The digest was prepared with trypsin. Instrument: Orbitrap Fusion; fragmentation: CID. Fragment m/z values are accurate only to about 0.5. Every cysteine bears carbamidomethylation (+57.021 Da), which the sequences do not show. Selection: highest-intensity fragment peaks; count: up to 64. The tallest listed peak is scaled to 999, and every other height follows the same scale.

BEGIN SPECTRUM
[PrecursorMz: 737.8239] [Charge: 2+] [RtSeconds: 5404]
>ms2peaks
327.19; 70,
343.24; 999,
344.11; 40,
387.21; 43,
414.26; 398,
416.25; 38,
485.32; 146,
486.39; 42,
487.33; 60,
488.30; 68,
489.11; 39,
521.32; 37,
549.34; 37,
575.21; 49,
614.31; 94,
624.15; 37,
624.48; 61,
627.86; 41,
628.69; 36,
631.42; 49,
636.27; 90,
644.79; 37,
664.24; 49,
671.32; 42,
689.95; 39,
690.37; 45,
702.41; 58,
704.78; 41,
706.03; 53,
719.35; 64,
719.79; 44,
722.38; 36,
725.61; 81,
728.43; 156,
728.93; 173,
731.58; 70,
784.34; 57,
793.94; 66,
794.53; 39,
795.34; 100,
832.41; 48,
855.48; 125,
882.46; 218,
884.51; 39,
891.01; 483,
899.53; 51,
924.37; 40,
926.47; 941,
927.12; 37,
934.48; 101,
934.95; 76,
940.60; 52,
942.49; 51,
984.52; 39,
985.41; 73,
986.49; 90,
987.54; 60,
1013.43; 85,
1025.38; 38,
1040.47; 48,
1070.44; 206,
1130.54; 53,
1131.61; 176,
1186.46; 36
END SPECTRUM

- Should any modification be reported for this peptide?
  No reportable modification.

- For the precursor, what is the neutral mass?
  Subtract 1.00728 from the m/z and multiply the result by 2: 1473.633 Da.

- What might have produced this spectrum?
  MSSVGMSMDFINR (confidence 99%)

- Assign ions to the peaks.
  549.34 y4
664.24 y5
795.34 y6
882.46 y7
1013.43 y8
1070.44 y9
926.47 b9
1186.46 b11
387.21 b4-H2O
575.21 b6-H2O
728.93 parent-H2O²⁺

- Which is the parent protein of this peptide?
  ABC transporter domain-containing protein (AB1Y20_015741, A0AB34K1U0), residues 172 to 184.

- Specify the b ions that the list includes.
  b9 and b11.

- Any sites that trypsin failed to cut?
  Zero.